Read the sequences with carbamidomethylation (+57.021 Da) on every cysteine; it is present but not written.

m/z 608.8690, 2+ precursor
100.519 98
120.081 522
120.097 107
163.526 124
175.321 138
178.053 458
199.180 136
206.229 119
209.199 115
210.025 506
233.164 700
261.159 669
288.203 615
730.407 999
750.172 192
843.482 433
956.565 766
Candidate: FLLLDVLDLR
Estimated probability: 0.90
Other possibilities: none found
Molecular formula: C58H97N13O15; Share of listed intensity explained: 70%; Cleavages seen: 4 of 9; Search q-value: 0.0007; From protein: Eukaryotic translation initiation factor 4 gamma 2 (ACA1_053280, L8H653); Position in protein: 1053-1062; Organism: Acanthamoeba castellanii; Stretches of unproven order: F1-L2, D5-D8, L9-R10
Ion assignments:
mz,ion
120.081,immonium F
233.164,a2
261.159,b2
288.203,y2
730.407,y6
843.482,y7
956.565,y8

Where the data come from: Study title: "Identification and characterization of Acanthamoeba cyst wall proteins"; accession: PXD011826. The sample is from Acanthamoeba castellanii str. Neff. Peptides were generated by digestion with trypsin.